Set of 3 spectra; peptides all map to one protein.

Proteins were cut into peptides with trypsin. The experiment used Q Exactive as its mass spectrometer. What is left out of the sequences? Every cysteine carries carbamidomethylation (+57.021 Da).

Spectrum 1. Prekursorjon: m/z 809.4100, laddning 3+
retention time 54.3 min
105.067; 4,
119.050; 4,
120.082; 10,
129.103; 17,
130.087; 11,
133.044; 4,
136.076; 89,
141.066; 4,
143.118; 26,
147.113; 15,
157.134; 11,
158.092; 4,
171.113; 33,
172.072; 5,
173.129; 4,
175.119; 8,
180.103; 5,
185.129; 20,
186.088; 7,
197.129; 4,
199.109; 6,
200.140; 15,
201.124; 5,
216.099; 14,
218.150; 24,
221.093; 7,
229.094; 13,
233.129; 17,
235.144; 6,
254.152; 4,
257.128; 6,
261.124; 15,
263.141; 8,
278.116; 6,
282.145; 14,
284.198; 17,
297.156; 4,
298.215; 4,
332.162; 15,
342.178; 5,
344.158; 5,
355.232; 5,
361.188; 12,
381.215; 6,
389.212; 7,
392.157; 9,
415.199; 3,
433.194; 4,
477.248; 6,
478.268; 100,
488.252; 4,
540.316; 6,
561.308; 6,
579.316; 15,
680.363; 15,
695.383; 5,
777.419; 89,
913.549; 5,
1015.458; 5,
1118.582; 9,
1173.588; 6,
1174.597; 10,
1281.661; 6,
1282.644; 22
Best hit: AVIANATGCSSIYGGNLPTTPYAK (99%)
Identified fragments: [(478.268, "y4"), (136.076, "Imm-Y"), (777.419, "y7"), (171.113, "b2"), (143.118, "a2"), (218.150, "y2"), (185.129, "IA internal"), (284.198, "b3"), (233.129, "PY-CO internal"), (129.103, "y1-H2O"), (332.162, "PYA internal"), (200.140, "y2-H2O"), (261.124, "PY internal"), (147.113, "y1"), (680.363, "y6"), (579.316, "y5"), (229.094, "GGN internal"), (130.087, "y1-NH3"), (157.134, "IA-CO internal"), (1118.582, "y11"), (392.157, "YGGN internal"), (389.212, "y7 2+"), (221.093, "YG internal"), (186.088, "AN internal"), (381.215, "y3"), (561.308, "y5-H2O"), (1281.661, "y12"), (257.128, "ANA internal"), (199.109, "PT internal"), (540.316, "b6"), (278.116, "YGG internal"), (172.072, "GN internal"), (342.178, "GGNL internal"), (201.124, "y2-NH3"), (1015.458, "b11-NH3"), (355.232, "b4"), (344.158, "NATG internal"), (158.092, "AN-CO internal"), (133.044, "Imm-C(cam)")]

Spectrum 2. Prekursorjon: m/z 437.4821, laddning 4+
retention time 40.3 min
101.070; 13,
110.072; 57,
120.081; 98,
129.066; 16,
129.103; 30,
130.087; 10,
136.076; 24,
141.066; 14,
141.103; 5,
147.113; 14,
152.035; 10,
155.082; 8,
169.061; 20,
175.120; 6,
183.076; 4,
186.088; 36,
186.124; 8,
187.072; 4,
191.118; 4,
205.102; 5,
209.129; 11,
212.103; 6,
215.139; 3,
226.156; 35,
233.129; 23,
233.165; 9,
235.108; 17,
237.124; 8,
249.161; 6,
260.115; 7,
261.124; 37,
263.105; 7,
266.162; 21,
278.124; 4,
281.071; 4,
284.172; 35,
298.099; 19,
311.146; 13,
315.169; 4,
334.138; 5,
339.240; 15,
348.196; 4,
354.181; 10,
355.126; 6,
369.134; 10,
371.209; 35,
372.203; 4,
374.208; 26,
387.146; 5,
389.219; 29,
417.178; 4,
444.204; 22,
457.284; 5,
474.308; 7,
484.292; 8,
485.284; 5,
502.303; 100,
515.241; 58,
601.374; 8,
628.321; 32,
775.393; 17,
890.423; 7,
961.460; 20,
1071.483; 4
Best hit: KPYLVGQADFIACHK (99%)
Identified fragments: [(502.303, "b4"), (120.081, "Imm-F"), (515.241, "y4"), (110.072, "Imm-H"), (261.124, "PY internal"), (186.088, "GQ internal"), (284.172, "y2"), (371.209, "b3-H2O"), (226.156, "b2"), (628.321, "y5"), (129.103, "y1-H2O"), (389.219, "b3"), (374.208, "PYL internal"), (136.076, "Imm-Y"), (233.129, "PY-CO internal"), (444.204, "y3"), (266.162, "y2-H2O"), (961.460, "y8"), (298.099, "CH internal"), (235.108, "DF-CO internal"), (775.393, "y6"), (147.113, "y1"), (101.070, "Imm-Q"), (209.129, "b2-NH3"), (369.134, "ACH internal"), (130.087, "y1-NH3"), (601.374, "b5"), (484.292, "b4-H2O"), (890.423, "y7"), (474.308, "a4"), (263.105, "DF internal"), (334.138, "ADF internal"), (187.072, "AD internal")]

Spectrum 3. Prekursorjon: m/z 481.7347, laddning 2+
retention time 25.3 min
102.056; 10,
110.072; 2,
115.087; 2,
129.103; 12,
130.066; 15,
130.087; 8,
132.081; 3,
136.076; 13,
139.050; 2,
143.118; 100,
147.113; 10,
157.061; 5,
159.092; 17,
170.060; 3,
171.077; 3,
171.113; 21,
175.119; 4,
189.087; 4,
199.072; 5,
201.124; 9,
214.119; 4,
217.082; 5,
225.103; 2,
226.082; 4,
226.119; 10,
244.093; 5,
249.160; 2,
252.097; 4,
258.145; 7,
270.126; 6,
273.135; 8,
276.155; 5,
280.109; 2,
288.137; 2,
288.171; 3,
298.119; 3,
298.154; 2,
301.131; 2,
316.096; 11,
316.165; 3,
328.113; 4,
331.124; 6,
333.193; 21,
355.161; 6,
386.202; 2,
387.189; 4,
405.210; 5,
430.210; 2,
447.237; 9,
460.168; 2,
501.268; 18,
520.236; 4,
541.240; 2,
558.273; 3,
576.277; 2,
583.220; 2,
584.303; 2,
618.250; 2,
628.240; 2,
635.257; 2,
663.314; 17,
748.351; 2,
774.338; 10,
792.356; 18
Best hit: AVESENWK (99%)
Identified fragments: [(143.118, "a2"), (171.113, "b2"), (333.193, "y2"), (792.356, "y6"), (159.092, "Imm-W"), (663.314, "y5"), (129.103, "y1-H2O"), (147.113, "y1"), (102.056, "Imm-E"), (774.338, "y6-H2O"), (447.237, "y3"), (130.087, "y1-NH3"), (273.135, "NW-CO internal"), (331.124, "SEN internal"), (199.072, "ES-H2O internal"), (217.082, "ES internal"), (244.093, "EN internal"), (387.189, "b4"), (226.082, "EN-H2O internal"), (189.087, "ES-CO internal"), (316.165, "y2-NH3"), (558.273, "y4-H2O"), (430.210, "y3-NH3"), (576.277, "y4"), (460.168, "ESEN internal"), (301.131, "NW internal")]

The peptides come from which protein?
Pyruvate:ferredoxin (Flavodoxin) oxidoreductase (HMPREF9195_00206, A0AA87NRN2, Treponema medium).

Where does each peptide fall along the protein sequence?
KPYLVGQADFIACHK (484-498), AVESENWK (785-792), AVIANATGCSSIYGGNLPTTPYAK (846-869).

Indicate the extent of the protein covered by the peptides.
4% coverage, from 47 of 1184 residues.